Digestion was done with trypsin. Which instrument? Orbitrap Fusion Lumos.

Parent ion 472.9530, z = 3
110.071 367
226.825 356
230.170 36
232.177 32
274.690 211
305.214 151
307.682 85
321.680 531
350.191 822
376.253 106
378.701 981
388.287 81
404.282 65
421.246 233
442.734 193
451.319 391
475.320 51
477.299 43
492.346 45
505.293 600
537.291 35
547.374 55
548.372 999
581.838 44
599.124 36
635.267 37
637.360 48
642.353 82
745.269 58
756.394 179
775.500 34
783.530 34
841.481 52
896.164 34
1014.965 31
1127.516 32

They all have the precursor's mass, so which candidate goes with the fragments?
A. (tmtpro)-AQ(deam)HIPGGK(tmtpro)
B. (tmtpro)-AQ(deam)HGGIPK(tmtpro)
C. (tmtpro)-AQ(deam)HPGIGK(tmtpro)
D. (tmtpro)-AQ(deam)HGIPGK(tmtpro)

The answer is B. The b and y ions that match come to 6 for A, 11 for B, 6 for C and 7 for D.

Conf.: very high, 99%
Matched peaks: 451.319 y1, 548.372 y2, 274.690 y2++, 775.500 y5, 376.253 b1, 505.293 b2, 642.353 b3, 321.680 b3++, 350.191 b4++, 756.394 b5, 378.701 b5++, 477.299 a2, 110.071 imm. H, 305.214 tag ion